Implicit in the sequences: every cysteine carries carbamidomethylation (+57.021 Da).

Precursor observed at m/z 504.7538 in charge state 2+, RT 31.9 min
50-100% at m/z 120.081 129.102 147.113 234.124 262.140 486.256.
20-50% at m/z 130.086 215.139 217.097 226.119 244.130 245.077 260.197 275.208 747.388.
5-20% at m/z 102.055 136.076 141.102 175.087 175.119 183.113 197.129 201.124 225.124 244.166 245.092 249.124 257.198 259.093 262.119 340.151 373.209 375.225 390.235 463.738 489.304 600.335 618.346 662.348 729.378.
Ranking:
#1 NFEEVDKK | 99%
Modified residues: none; Formula: C44H69N11O16; Calculated mass: 1007.4924 Da; Share of listed intensity explained: 59%; Protein: Type I restriction enzyme R protein N-terminal domain-containing protein (HMPREF0397_0211, D5RAH6); Residues: 91-98; Species: Fusobacterium nucleatum; Neutral mass: 1007.493 Da; Residues whose order the peaks leave open: N1-F2
Assignments: {"imm. E": 102.055, "imm. F": 120.081, "y1-H2O": 129.102, "y1-NH3": 130.086, "y1": 147.113, "a2": 234.124, "internal-DK": 244.130, "b2-NH3": 245.092, "y2-H2O": 257.198, "internal-EE": 259.093, "b2": 262.119, "y2": 275.208, "y3-NH3": 373.209, "y3": 390.235, "y4": 489.304, "y5-H2O": 600.335, "y5": 618.346, "y6-H2O": 729.378, "y6": 747.388}

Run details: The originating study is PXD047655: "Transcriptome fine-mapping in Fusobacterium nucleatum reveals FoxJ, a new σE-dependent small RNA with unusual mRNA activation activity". Material from Fusobacterium nucleatum subsp. nucleatum ATCC 23726 was analysed. Experimental condition: strain: ATCC 23726; material: cells; genome: NZ_CP028109.1. Proteins were digested with trypsin. Spectra from Orbitrap Fusion, fragmentation method HCD.